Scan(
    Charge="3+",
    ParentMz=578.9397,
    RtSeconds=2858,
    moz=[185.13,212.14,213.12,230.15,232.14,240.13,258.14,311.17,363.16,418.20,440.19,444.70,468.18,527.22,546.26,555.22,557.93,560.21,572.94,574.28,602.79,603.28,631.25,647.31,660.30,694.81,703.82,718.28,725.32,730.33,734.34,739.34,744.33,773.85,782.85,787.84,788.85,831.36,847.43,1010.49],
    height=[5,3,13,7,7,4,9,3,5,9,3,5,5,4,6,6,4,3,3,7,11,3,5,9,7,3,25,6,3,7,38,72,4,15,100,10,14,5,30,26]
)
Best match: [Carbamidomethyl]-LSASDGHYISTQGEGR, 0.80
Precursor neutral mass: 1733.797 Da
Annotation: 230.15 a2, 232.14 y2, 240.13 b2-H2O, 258.14 b2, 311.17 b3-H2O, 363.16 b7++, 418.20 y4, 444.70 b8++, 546.26 y5, 572.94 precursor-H2O+++, 574.28 y10++, 602.79 y11++, 647.31 y6, 660.30 y12++, 694.81 y13-H2O++, 703.82 y13++, 725.32 b7, 730.33 y14-H2O++, 734.34 y7, 739.34 y14++, 773.85 y15-H2O++, 782.85 y15++, 847.43 y8, 1010.49 y9

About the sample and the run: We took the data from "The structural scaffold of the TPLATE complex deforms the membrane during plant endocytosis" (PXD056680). Biological source: Arabidopsis thaliana. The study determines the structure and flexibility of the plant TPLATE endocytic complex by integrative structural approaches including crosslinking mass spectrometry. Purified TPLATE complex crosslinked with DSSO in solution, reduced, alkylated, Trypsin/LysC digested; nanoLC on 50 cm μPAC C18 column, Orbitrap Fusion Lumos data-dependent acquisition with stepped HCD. Digestion: trypsin.